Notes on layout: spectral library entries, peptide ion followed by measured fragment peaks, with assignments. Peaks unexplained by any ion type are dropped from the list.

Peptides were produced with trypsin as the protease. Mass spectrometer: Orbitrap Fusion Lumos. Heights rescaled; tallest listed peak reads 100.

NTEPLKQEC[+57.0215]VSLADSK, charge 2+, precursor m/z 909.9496
102.055	9	imm E
129.102	45	y1-H2O
130.086	11	y1-NH3
147.112	15	y1
183.149	14	internal PL-CO
188.103	17	a2
198.087	25	b2-H2O
199.070	5	b2-NH3
203.065	6	internal DS
211.144	11	internal PL
216.097	52	b2
216.135	11	y2-H2O
234.145	87	y2
242.186	8	internal LK
272.160	6	internal SLA
327.130	22	b3-H2O
339.238	25	internal PLK
345.140	12	b3
349.171	35	y3
387.186	5	internal SLAD
420.208	36	y4
424.183	7	b4-H2O
442.193	7	b4
467.297	7	internal PLKQ
533.289	14	y5
620.323	35	y6
719.393	11	y7
756.373	8	internal PLKQEC[+57.0215]
879.426	20	y8
923.455	5	b8-NH3
924.466	5	b8-NH3+i
940.483	8	b8
1008.468	22	y9
1100.509	9	b9
1136.523	40	y10
1264.622	41	y11
1377.692	8	y12
1456.746	13	y13-H2O
1474.753	100	y13
Estimated probability: 0.99